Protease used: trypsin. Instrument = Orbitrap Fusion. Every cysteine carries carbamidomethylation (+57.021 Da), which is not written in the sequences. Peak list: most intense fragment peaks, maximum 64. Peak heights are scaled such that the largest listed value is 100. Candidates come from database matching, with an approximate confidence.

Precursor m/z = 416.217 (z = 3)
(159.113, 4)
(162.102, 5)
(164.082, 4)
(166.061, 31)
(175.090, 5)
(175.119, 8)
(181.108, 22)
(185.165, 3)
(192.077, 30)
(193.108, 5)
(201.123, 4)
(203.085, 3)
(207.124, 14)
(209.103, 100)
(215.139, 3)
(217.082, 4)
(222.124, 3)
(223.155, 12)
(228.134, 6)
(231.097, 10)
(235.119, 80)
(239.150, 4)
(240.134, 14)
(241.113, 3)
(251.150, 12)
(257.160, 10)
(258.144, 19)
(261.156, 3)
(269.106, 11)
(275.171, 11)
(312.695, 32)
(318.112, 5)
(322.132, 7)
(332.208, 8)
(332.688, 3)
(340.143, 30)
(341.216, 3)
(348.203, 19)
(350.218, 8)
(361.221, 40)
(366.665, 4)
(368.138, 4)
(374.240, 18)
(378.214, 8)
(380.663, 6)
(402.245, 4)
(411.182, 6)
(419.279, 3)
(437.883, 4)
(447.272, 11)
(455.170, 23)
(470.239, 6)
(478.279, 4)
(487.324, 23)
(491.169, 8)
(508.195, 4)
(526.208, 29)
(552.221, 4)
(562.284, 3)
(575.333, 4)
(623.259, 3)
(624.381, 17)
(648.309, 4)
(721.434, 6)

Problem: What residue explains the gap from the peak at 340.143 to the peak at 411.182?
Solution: Delta = 71.039; match: alanine (A) (residue mass 71.037).

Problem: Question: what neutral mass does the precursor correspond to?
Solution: The calculation (m/z − 1.00728) × 3 returns 1245.629 Da.

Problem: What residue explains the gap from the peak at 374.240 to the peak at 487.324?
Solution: The step is 113.084; leucine or isoleucine (L/I) has residue mass 113.084 and matches it.

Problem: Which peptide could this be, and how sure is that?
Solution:
  AHMADPHIVQK: 99%

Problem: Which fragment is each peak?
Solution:
- int MA-CO, 175.090
- a2, 181.108
- int MA, 203.085
- int PH-CO, 207.124
- b2, 209.103
- int HI-CO, 223.155
- int VQ, 228.134
- int PH, 235.119
- int HM-CO, 241.113
- int HI, 251.150
- y2-H2O, 257.160
- y2-NH3, 258.144
- int HM, 269.106
- y2, 275.171
- y5^2+, 312.695
- int MAD, 318.112
- b3-H2O, 322.132
- b3, 340.143
- int IVQ, 341.216
- int PHI, 348.203
- int HIV, 350.218
- y6^2+, 361.221
- y3, 374.240
- b7^2+, 380.663
- b4, 411.182
- int PHIV, 447.272
- int HMAD, 455.170
- int HIVQ, 478.279
- y4, 487.324
- b5-H2O, 508.195
- b5, 526.208
- int PHIVQ, 575.333
- b6, 623.259
- y5, 624.381
- y6, 721.434

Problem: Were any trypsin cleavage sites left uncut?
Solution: No missed sites.

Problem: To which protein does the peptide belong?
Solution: N-methylproline demethylase, putative (SPO0166, Q5LWW9, Ruegeria pomeroyi), residues 324 to 334.

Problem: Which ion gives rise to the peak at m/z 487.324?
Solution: m/z: 487.324 | Ion: y4 | Description: the last 4 residues (IVQK), charge 1+